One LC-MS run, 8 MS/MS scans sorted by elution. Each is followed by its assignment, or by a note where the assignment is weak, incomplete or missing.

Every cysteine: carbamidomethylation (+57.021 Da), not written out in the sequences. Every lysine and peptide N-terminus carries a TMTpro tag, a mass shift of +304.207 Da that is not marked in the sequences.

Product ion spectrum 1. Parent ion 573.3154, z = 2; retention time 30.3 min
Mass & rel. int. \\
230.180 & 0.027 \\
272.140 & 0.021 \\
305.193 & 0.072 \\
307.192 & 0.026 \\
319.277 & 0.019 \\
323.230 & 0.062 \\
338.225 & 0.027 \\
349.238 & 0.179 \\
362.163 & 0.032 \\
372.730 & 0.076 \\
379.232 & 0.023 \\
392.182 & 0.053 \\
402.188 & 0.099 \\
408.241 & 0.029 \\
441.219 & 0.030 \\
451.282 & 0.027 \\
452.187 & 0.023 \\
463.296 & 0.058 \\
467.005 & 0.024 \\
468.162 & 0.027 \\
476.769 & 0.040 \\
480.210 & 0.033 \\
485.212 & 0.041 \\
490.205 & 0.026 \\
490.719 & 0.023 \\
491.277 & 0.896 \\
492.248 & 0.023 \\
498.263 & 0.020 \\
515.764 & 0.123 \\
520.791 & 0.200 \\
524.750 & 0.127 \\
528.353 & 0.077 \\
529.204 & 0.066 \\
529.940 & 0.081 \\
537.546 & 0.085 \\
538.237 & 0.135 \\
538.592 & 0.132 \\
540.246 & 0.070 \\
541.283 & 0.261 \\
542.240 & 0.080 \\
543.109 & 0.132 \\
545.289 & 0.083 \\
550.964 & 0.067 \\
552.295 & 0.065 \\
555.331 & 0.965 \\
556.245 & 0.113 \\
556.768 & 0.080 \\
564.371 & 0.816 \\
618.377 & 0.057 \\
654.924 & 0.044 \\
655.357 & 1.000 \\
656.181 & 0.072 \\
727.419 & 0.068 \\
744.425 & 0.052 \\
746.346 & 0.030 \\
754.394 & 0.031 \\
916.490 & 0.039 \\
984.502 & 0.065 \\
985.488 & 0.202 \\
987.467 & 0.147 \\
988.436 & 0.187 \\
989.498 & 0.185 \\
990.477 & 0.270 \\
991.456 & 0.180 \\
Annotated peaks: b_4 2+ 372.73; y_5 402.19; a_2 463.30; b_7-NH3 2+ 476.77; b_2 491.28; b_8 2+ 520.79; y_6-NH3 541.28; y_7 655.36; b_4-NH3 727.42; b_4 744.43
Candidate sequences:
* GEPRPGAAS: very likely, 90%
PTMs: only the fixed ones
Molecular formula: C42[13C]7H81N13[15N]2O16
Organism: Streptomyces formicae

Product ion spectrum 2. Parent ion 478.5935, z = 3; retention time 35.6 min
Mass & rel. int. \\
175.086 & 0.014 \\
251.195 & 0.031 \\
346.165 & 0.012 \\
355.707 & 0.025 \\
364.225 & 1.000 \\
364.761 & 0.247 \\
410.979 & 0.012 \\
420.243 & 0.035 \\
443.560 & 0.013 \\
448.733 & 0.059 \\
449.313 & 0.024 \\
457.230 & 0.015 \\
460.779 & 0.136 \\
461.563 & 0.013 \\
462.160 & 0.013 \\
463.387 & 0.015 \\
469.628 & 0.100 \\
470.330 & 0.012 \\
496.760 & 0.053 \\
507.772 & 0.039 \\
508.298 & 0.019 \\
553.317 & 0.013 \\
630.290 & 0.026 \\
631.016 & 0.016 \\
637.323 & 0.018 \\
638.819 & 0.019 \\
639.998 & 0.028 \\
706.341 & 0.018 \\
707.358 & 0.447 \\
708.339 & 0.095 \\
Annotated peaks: y_6-NH3 2+ 355.71; y_6 2+ 364.23; b_1 420.24; y_9 2+ 507.77; internal PEAVR 553.32; b_4 707.36
Candidate sequences:
* DATDPEAVRR: toss-up, 60%

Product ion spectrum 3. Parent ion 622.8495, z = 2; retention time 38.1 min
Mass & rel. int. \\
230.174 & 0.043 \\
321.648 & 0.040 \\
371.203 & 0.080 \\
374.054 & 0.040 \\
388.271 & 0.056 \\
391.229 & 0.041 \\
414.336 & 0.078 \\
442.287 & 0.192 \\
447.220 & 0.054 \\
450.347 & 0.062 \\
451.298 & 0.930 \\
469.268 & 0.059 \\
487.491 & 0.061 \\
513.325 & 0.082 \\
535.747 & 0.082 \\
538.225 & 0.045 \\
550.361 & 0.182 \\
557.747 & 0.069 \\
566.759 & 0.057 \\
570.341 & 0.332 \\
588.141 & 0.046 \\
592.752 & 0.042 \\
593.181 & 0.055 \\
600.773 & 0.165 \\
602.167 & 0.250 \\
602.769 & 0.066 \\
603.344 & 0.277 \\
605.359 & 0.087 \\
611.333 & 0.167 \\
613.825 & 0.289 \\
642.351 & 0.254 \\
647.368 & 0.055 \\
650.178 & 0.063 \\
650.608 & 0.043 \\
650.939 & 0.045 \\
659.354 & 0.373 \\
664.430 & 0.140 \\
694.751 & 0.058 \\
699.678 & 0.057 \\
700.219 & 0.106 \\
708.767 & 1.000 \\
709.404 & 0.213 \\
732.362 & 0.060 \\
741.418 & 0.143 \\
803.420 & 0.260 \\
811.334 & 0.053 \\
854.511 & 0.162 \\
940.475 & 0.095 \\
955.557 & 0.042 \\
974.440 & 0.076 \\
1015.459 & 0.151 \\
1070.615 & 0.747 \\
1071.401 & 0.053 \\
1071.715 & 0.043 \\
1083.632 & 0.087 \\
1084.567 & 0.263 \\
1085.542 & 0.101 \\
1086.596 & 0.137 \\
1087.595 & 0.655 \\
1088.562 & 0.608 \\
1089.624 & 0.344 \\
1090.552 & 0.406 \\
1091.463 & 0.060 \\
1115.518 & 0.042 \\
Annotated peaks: b_4 2+ 371.20; b_1 442.29; b_6-H2O 2+ 469.27; b_2 513.33; y_5 603.34; parent-H2O 2+ 613.83; b_3 642.35; y_6 732.36; b_4 741.42; y_7 803.42; b_5 854.51; b_6 955.56; b_7 1070.62
Candidate sequences:
* HAEVLTDR: near certain, 99%
PTMs: only the fixed ones
Molecular formula: C47[13C]7H90N14[15N]2O17

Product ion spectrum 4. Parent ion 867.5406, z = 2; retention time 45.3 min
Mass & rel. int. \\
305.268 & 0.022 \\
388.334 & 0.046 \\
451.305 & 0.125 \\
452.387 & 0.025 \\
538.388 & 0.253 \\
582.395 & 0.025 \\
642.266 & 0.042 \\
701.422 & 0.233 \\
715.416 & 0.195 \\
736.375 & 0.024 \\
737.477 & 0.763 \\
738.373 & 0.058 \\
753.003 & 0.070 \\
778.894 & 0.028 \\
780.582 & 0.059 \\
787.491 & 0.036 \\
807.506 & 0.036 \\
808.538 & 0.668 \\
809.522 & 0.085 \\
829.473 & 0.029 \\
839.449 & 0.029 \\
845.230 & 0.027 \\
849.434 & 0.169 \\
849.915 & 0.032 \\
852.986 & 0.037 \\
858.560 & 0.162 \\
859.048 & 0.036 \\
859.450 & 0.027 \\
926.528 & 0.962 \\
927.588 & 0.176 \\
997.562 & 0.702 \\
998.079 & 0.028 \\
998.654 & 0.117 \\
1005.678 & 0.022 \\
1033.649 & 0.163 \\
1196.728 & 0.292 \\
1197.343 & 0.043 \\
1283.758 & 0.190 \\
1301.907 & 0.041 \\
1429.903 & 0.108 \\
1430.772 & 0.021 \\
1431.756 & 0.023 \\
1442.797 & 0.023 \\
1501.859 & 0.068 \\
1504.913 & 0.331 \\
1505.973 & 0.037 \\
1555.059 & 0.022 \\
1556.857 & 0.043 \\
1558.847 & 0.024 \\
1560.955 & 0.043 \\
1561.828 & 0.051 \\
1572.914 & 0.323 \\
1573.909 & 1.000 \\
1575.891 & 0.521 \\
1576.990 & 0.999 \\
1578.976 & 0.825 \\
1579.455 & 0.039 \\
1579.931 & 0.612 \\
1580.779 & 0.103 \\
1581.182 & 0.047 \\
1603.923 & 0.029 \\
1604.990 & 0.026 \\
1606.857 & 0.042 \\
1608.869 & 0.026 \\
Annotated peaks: y_3 701.42; b_2 808.54; y_4 829.47; y_5 926.53; y_6 997.56; a_4 1005.68; b_4 1033.65; b_5 1196.73; b_6 1283.76
Candidate sequences:
* KAPQYSK: near certain, 99%
PTMs: only the fixed ones
Molecular formula: C61[13C]21H135N13[15N]6O20
Organism: Streptomyces formicae

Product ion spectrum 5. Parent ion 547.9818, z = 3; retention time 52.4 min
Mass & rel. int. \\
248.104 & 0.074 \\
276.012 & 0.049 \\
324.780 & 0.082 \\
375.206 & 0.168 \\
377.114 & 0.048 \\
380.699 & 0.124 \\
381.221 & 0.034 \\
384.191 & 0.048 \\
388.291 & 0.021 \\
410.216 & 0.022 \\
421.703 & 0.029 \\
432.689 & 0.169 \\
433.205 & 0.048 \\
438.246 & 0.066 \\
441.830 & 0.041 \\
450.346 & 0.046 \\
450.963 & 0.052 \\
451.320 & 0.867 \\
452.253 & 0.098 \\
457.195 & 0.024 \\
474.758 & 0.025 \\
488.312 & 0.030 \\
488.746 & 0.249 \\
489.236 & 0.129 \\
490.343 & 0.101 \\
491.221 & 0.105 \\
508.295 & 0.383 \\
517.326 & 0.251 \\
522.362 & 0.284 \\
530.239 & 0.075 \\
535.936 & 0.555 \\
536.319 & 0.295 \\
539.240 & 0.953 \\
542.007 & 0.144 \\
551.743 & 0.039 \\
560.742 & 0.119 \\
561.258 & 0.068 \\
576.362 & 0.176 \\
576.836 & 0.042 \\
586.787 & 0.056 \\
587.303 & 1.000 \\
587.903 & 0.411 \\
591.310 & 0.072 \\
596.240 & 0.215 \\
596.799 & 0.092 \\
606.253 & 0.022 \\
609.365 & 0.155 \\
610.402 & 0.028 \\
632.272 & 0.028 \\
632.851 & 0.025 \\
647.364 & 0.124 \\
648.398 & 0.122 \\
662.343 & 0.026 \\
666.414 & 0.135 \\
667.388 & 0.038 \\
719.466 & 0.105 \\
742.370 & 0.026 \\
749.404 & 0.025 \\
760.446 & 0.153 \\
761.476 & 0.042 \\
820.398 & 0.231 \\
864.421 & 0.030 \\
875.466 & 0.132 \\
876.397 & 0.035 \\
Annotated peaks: y_1 451.32; y_2 522.36; y_3 609.37; b_4 647.36; y_4-H2O 648.40; y_4 666.41; b_5 760.45; b_6 875.47
Candidate sequences:
* AAEAIDTGSAK: near certain, 99%
PTMs: only the fixed ones
Molecular formula: C58[13C]14H122N14[15N]4O24
Organism: Streptomyces formicae

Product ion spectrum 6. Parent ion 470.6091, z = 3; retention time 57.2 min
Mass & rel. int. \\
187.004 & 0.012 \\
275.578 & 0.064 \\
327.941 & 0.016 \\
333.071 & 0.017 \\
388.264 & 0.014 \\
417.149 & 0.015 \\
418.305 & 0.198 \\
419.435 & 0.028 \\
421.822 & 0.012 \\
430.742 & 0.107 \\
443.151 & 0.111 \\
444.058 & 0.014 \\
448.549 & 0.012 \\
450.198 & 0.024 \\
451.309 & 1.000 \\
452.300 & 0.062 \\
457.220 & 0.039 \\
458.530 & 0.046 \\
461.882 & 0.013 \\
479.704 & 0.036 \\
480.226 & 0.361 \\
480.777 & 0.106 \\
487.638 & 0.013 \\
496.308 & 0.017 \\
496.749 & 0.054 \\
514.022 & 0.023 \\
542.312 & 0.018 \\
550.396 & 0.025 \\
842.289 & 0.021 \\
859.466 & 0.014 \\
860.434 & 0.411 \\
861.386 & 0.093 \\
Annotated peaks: b_1 418.31; y_1 451.31; y_6 2+ 496.75; y_2 550.40; b_5 860.43
Candidate sequences:
* IPDDDVK: near certain, 99%
PTMs: only the fixed ones
Molecular formula: C50[13C]14H106N10[15N]4O20
Organism: Streptomyces formicae

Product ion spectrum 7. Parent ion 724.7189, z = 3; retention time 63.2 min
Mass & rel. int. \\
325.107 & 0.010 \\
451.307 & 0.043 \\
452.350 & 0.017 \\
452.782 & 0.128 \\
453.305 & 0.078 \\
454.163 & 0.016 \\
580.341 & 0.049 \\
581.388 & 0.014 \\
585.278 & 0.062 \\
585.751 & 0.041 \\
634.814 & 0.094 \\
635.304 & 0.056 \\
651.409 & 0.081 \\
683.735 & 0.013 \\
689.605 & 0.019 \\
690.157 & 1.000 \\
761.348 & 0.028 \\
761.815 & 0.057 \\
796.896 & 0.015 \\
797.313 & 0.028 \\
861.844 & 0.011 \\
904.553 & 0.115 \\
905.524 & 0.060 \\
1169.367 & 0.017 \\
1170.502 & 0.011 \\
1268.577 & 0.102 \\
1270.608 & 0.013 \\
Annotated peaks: y_1 451.31; y_6 2+ 452.78; y_2 580.34; y_3 651.41; y_6 904.55; b_9 1268.58
Candidate sequences:
* SFDQNSADVPGVAEK: very likely, 90%
PTMs: only the fixed ones
Molecular formula: C82[13C]14H152N20[15N]4O32
Organism: Streptomyces formicae

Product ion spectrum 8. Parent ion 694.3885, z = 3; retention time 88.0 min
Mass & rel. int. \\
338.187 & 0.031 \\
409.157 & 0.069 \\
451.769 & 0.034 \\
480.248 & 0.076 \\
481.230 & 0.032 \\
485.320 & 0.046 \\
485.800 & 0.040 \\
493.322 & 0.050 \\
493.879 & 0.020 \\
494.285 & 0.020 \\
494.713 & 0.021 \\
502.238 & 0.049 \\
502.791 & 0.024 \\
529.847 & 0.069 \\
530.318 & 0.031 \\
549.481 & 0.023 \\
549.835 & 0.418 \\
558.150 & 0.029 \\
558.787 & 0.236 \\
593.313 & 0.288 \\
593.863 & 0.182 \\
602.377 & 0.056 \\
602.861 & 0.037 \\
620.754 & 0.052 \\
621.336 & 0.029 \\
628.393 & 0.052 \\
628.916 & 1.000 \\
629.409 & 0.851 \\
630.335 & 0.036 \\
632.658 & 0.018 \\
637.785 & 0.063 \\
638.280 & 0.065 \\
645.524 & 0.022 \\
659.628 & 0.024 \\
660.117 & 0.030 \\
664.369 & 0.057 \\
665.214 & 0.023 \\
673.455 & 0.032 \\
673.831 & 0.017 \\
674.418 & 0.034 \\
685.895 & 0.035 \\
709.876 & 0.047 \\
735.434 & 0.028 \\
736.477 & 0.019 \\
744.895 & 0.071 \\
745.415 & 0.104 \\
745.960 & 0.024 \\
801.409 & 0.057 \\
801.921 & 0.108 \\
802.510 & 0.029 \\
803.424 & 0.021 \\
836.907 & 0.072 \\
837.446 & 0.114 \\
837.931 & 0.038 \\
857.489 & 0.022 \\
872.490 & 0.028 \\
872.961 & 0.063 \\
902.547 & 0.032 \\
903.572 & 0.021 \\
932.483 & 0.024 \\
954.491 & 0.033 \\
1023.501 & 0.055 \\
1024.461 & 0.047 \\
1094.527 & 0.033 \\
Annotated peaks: y_2 338.19; y_4 480.25; y_6 664.37; b_4 673.46; y_7 735.43; y_10 1023.50; y_11 1094.53
Candidate sequences:
* VAVVGGSIAGCAAALAAYR: very likely, 90%
PTMs: only the fixed ones
Molecular formula: C85[13C]7H154N24[15N]2O26S
Organism: Streptomyces formicae

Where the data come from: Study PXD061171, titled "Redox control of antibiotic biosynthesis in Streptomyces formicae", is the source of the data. The sample comes from Streptomyces formicae. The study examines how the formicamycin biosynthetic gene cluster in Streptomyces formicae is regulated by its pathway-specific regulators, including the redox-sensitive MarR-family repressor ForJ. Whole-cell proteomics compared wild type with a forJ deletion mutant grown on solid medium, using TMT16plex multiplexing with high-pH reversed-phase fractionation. Sample conditions: material: whole-cell biomass; medium: SFM agar; time: 5 days growth. Enzyme used for proteolysis: trypsin. Spectra from Orbitrap Eclipse, fragmentation method CID.